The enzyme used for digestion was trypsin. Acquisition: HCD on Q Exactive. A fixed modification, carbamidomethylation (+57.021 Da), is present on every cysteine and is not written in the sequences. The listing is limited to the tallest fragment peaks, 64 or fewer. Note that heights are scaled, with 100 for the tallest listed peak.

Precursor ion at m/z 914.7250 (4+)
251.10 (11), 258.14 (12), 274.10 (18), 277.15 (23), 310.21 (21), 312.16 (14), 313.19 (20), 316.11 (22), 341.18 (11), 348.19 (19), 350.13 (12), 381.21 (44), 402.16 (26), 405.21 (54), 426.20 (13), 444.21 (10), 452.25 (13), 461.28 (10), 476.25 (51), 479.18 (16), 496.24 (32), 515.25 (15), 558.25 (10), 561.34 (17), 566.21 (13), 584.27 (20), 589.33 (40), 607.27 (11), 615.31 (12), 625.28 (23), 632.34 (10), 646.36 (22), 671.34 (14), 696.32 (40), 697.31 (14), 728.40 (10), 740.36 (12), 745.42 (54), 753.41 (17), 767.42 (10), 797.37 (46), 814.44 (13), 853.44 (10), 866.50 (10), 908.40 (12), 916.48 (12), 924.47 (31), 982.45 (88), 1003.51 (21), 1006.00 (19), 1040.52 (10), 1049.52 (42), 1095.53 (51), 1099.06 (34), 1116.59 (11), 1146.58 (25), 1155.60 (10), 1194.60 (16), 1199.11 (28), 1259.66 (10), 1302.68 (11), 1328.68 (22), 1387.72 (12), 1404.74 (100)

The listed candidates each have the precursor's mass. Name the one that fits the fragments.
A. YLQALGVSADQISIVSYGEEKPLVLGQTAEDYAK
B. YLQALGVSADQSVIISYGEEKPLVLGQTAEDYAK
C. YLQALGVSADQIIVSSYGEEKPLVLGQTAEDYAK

A - YLQALGVSADQISIVSYGEEKPLVLGQTAEDYAK. How many b and y ions match? 23 for A, 19 for B and 21 for C.

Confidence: secure, 99%
Assignments: 381.21: y3 | 496.24: y4 | 625.28: y5 | 696.32: y6 | 797.37: y7 | 982.45: y9 | 1095.53: y10 | 1194.60: y11 | 1404.74: y13 | 924.47: y17²⁺ | 1006.00: y18²⁺ | 1049.52: y19²⁺ | 1099.06: y20²⁺ | 1155.60: y21²⁺ | 1199.11: y22²⁺ | 277.15: b2 | 405.21: b3 | 476.25: b4 | 589.33: b5 | 646.36: b6 | 745.42: b7 | 1146.58: b11 | 1259.66: b12 | 607.27: y5-H2O | 908.40: y8-NH3 | 1040.52: y19-H2O²⁺ | 728.40: b7-NH3 | 1328.68: b13-H2O | 561.34: a5 | 251.10: SY internal | 258.14: EK internal | 274.10: SAD internal | 310.21: PLV internal | 313.19: LQA internal | 316.11: GEE internal | 350.13: YGE internal | 402.16: SADQ internal | 444.21: DQIS internal | 479.18: YGEE internal